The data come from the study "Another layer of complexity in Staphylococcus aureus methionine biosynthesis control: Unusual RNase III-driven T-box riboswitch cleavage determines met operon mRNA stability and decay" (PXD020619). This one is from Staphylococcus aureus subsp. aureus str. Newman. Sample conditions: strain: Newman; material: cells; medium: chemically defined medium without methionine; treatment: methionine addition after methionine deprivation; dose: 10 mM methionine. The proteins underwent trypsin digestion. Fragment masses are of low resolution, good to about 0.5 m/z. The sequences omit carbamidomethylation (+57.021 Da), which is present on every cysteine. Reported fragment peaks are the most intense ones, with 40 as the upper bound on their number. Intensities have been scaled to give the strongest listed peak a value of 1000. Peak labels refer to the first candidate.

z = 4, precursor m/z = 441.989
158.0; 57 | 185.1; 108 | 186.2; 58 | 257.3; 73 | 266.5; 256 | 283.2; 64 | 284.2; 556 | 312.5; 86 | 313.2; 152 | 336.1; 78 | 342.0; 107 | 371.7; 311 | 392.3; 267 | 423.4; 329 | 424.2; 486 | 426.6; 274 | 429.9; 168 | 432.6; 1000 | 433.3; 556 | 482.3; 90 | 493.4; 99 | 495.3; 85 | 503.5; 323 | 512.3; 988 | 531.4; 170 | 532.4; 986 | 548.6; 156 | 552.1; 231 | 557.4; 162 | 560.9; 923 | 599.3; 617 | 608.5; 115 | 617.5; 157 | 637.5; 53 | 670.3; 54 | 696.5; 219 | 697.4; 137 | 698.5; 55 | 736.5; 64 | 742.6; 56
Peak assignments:
342.0 → b(8)+++
426.6 → y(10)+++
482.3 → b(12)+++
493.4 → y(8)++
503.5 → b(8)-H2O++
512.3 → b(8)++
532.4 → y(4)
557.4 → y(9)++
560.9 → b(9)++
608.5 → b(10)-H2O++
617.5 → b(10)++
742.6 → y(6)
Ranking:
* NK[Label:13C(6)15N(2)]HTYQNEPLPNR[Label:13C(6)15N(4)]K[Label:13C(6)15N(2)] (confidence 0.99)
Molecular formula: C57[13C]18H119N17[15N]8O23; Bond coverage: 7 of 13; From protein: Uncharacterized protein (NWMN_1631, A0A0H3KH29); Protein positions: 13-26; Precursor neutral mass: 1763.927 Da; Order not shown by the fragments: N1-T4, N7-E8, P11-N12, R13-K14